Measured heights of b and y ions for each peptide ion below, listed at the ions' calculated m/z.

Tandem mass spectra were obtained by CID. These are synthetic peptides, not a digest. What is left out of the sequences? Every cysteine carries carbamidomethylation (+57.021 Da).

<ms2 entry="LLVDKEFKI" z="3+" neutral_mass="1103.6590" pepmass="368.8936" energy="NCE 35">
<mass>130.602 132.102 227.175 260.197 268.658 326.244 349.708 407.265 439.753 487.289 496.295 536.308 569.366 664.403 698.408 779.430 845.477 878.498</mass>
<intensity>1 13 298 12 4 11 3 40 506 38 999 21 5 19 3 18 1 1</intensity>
<ion>"y2++" "y1" "b2" "y2" "y4++" "b3" "b6++" "y3" "y7++" "b8++" "y8++" "y4" "b5" "y5" "b6" "y6" "b7" "y7"</ion>
</ms2>

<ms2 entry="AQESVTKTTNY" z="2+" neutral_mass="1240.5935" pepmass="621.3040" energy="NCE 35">
<mass>182.081 200.103 296.124 329.146 364.185 397.172 413.719 416.178 423.222 473.746 498.219 515.246 521.756 530.767 585.786 626.314 727.362 744.389 826.430 845.436 913.463 946.484 1042.505 1060.527</mass>
<intensity>22 195 195 218 1 68 7 93 6 6 207 254 290 371 61 50 999 144 217 138 413 328 588 96</intensity>
<ion>"y1" "b2" "y2" "b3" "y6++" "y3" "y7++" "b4" "b8++" "b9++" "y4" "b5" "y9++" "b10++" "y10++" "y5" "y6" "b7" "y7" "b8" "y8" "b9" "y9" "b10"</ion>
</ms2>

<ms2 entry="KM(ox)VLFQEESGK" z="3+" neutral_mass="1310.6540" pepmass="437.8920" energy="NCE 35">
<mass>147.113 188.107 204.134 210.608 244.649 275.129 276.138 291.166 318.183 339.159 375.206 382.212 412.693 420.209 446.733 469.235 488.290 511.255 518.769 549.251 554.771 583.282 592.287 635.359 677.310 763.417 824.378 892.460 937.463</mass>
<intensity>36 1 34 5 56 98 113 129 369 331 132 966 198 387 108 117 652 123 29 999 37 35 20 408 291 67 13 4 1</intensity>
<ion>"y1" "b3++" "y2" "y4++" "b4++" "y5++" "b2" "y3" "b5++" "y6++" "b3" "b6++" "y7++" "y4" "b7++" "y8++" "b4" "b8++" "y9++" "y5" "b9++" "b10++" "y10++" "b5" "y6" "b6" "y7" "b7" "y8"</ion>
</ms2>

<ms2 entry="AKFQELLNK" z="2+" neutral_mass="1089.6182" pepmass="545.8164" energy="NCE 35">
<mass>200.139 244.166 261.156 302.658 347.208 359.200 372.716 374.240 446.250 475.266 487.324 510.298 604.309 616.366 717.393 744.425 830.477 891.493 944.520 1019.588</mass>
<intensity>160 33 102 10 83 4 4 82 11 30 155 143 53 147 78 247 169 999 69 2</intensity>
<ion>"b2" "y4++" "y2" "b5++" "b3" "b6++" "y6++" "y3" "y7++" "b4" "y4" "y8++" "b5" "y5" "b6" "y6" "b7" "y7" "b8" "y8"</ion>
</ms2>

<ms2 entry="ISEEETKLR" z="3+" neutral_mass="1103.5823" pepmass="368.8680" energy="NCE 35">
<mass>144.605 175.119 201.123 208.653 259.176 288.203 323.698 330.166 388.219 409.201 416.298 452.740 459.209 465.743 496.256 517.346 588.251 646.388 689.299 775.431 817.394</mass>
<intensity>1 43 104 1 189 25 16 5 68 2 12 301 6 4 999 13 16 8 1 8 2</intensity>
<ion>"y2++" "y1" "b2" "y3++" "y4++" "y2" "y5++" "b3" "y6++" "b7++" "y3" "y7++" "b4" "b8++" "y8++" "y4" "b5" "y5" "b6" "y6" "b7"</ion>
</ms2>

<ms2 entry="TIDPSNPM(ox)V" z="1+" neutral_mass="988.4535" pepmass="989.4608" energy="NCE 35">
<mass>330.166 362.174 427.219 476.217 514.251 563.249 628.294 660.302 725.346 775.329 872.382 888.413</mass>
<intensity>7 579 5 89 7 14 572 999 59 681 205 4</intensity>
<ion>"b3" "y3" "b4" "y4" "b5" "y5" "b6" "y6" "b7" "y7" "b8" "y8"</ion>
</ms2>

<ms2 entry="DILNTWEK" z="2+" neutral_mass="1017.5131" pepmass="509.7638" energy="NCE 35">
<mass>147.113 229.118 276.155 282.145 339.166 342.202 395.708 452.250 456.245 462.235 557.293 563.282 677.325 743.372 790.409 872.415 903.493</mass>
<intensity>5 298 16 1 1 101 75 12 37 38 27 94 343 16 999 48 1</intensity>
<ion>"y1" "b2" "y2" "y4++" "y5++" "b3" "y6++" "y7++" "b4" "y3" "b5" "y4" "y5" "b6" "y6" "b7" "y7"</ion>
</ms2>

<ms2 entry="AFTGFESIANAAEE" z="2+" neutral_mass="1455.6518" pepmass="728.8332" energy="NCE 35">
<mass>219.113 277.103 320.160 348.140 377.182 419.177 524.250 533.220 604.257 653.293 717.341 740.325 804.373 853.409 924.446 933.416 1038.489 1080.484 1109.526 1137.506 1180.563 1238.554 1309.606</mass>
<intensity>5 146 38 122 14 116 121 426 999 385 136 85 409 699 531 194 250 24 354 87 642 13 421</intensity>
<ion>"b2" "y2" "b3" "y3" "b4" "y4" "b5" "y5" "y6" "b6" "y7" "b7" "y8" "b8" "b9" "y9" "b10" "y10" "b11" "y11" "b12" "y12" "b13"</ion>
</ms2>

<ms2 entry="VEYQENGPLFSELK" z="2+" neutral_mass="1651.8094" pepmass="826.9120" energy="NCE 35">
<mass>229.118 260.197 389.239 392.182 417.242 445.753 476.271 502.774 520.240 567.295 623.340 631.325 649.283 712.856 736.424 763.326 777.378 820.347 833.477 890.498 917.400 1004.541 1030.484 1133.584 1177.552 1261.642 1264.584 1393.627 1424.706 1506.711 1553.748</mass>
<intensity>1 50 46 46 1 1 451 6 72 3 275 68 140 999 18 144 36 11 183 505 3 503 70 483 210 137 35 55 80 77 2</intensity>
<ion>"b2" "y2" "y3" "b3" "y7++" "y8++" "y4" "y9++" "b4" "y10++" "y5" "y11++" "b5" "y12++" "y6" "b6" "y13++" "b7" "y7" "y8" "b8" "y9" "b9" "y10" "b10" "y11" "b11" "b12" "y12" "b13" "y13"</ion>
</ms2>

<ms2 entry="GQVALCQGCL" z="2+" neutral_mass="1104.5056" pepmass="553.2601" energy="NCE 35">
<mass>186.087 285.156 292.133 349.154 356.193 469.277 477.213 629.308 637.243 750.327 757.366 814.388 821.364 920.433 974.418</mass>
<intensity>13 71 7 33 75 763 94 100 999 159 64 12 76 6 49</intensity>
<ion>"b2" "b3" "y2" "y3" "b4" "b5" "y4" "b6" "y5" "y6" "b7" "b8" "y7" "y8" "b9"</ion>
</ms2>

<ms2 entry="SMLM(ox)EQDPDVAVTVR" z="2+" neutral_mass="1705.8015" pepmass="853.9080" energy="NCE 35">
<mass>274.187 332.164 375.235 380.222 474.303 479.199 486.261 545.341 550.291 608.242 644.409 688.330 736.300 744.872 759.436 810.392 856.489 948.380 971.516 1063.407 1099.574 1162.475 1228.617 1233.513 1332.581 1375.652 1433.629 1488.736 1532.697</mass>
<intensity>45 67 620 4 308 223 12 888 11 217 633 305 430 804 85 97 53 15 999 88 524 529 505 274 659 90 90 18 114</intensity>
<ion>"y2" "b3" "y3" "y7++" "y4" "b4" "y9++" "y5" "y10++" "b5" "y6" "y12++" "b6" "y13++" "y7" "y14++" "y8" "b8" "y9" "b9" "y10" "b10" "y11" "b11" "b12" "y12" "b13" "y13" "b14"</ion>
</ms2>